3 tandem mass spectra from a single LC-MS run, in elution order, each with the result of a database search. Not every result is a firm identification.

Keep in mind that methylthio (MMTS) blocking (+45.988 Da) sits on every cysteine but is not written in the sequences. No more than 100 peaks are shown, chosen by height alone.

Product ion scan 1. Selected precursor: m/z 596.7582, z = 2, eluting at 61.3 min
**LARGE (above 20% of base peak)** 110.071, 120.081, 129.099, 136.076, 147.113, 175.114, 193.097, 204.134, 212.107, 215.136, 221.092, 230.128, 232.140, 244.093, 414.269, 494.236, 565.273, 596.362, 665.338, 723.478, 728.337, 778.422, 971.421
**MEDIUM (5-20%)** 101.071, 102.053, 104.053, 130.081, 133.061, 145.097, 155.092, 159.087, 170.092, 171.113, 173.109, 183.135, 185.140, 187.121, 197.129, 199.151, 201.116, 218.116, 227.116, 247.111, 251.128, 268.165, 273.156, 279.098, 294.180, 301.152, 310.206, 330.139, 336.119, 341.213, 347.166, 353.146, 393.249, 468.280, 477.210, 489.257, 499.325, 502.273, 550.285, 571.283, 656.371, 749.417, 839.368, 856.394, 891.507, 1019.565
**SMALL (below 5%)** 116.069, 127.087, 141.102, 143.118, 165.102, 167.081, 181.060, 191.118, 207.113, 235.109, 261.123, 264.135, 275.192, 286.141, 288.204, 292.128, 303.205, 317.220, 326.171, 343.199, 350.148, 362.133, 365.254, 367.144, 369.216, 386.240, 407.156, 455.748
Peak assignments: 193.10 is a2, 136.08 is imm(Y), 232.14 is y2, 565.27 is y5, 728.34 is y6, 971.42 is y8, 221.09 is b2, 120.08 is imm(F), 494.24 is y4, 101.07 is imm(Q), 839.37 is y7-NH3, 856.39 is y7, 336.12 is b3, 347.17 is y3, 330.14 is y3-NH3, 477.21 is y4-NH3, 407.16 is internal YDQ
Candidate: GYDQYAFDGR via the M+1 peak
Certainty: 0.99
Monoisotopic mass: 1190.4993 Da
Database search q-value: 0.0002
Measured neutral mass: 1191.502 Da (M+1 peak)

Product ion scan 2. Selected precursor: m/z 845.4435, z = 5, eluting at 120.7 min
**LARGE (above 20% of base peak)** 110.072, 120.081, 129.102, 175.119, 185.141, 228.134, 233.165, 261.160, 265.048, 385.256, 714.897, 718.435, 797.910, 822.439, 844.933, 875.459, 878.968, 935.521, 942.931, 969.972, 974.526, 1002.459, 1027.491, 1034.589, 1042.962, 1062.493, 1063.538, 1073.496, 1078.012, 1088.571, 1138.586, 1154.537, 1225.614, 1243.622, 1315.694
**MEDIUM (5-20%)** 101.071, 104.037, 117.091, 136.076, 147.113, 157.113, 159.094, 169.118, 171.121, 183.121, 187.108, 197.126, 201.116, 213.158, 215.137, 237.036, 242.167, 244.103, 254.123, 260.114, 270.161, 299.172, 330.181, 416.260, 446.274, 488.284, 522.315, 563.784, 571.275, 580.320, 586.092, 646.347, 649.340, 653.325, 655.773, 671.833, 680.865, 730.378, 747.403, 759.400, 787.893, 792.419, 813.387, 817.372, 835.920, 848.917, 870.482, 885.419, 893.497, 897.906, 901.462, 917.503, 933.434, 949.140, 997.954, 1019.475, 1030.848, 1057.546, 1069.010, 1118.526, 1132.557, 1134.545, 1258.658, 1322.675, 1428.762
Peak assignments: 1034.59 is b9, 878.97 is y16(2+), 1063.54 is y29(3+), 935.52 is b8, 110.07 is imm(H), 718.44 is y6, 1138.59 is y20(2+), 822.44 is b7, 385.26 is y3, 175.12 is y1, 213.16 is b2, 792.42 is y21(3+), 730.38 is y13(2+), 1322.68 is y12, 522.32 is y4, 917.50 is b8-H2O, 580.32 is y11(2+), 136.08 is imm(Y), 759.40 is y20(3+), 571.28 is internal PSSALD, 101.07 is imm(Q)
Candidate: VLLEEHTLVPSSALDNEVYDKLPSIHYGGAQQPVHPLR via the M+1 peak
Certainty: 0.75
Also possible: VLLEEHTLVPSSALDN(deam)EVYDKLPSIHYGGAQQPVHPLR (0.15)
The 1 Da shift has two readings: isotope or deamidation.
Measured neutral mass: 4222.181 Da (M+1 peak)

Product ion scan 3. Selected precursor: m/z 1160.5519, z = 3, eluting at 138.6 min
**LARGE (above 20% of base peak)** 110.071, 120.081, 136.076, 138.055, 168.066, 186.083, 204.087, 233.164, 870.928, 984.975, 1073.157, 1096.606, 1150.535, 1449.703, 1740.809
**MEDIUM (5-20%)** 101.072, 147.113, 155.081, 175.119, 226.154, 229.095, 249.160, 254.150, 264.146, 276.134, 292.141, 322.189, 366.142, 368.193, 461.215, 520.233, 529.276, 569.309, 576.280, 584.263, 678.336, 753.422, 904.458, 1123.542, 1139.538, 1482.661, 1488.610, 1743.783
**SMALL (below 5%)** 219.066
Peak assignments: 984.98 is y18(2+), 1449.70 is y13, 1073.16 is y30(3+), 870.93 is y16(2+), 120.08 is imm(F), 110.07 is imm(H), 1150.54 is y21(2+), 233.16 is a2, 136.08 is imm(Y), 1740.81 is y16, 1482.66 is y27(2+), 1139.54 is y10, 175.12 is y1, 155.08 is internal PG, 254.15 is internal PGV, 520.23 is internal PMPGH, 584.26 is internal PGVNSE, 576.28 is y5, 101.07 is imm(Q)
Candidate: IFPGVNSEGYNMSIPMPGHPVNFSEVTMAQAR via the M+2 peak
Certainty: 0.60
Also possible: something unlisted (0.40)
Measured neutral mass: 3478.634 Da (M+2 peak)

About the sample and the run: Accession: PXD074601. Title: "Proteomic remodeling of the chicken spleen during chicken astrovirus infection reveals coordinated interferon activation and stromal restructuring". Sample from Gallus gallus. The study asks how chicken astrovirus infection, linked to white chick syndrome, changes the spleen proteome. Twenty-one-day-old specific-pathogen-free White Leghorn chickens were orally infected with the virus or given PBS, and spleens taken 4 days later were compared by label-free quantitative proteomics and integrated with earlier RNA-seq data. The sample: strain: specific-pathogen-free White Leghorn; material: spleen; time: 4 days post-infection. Digestion protease: trypsin. Recorded on Q Exactive.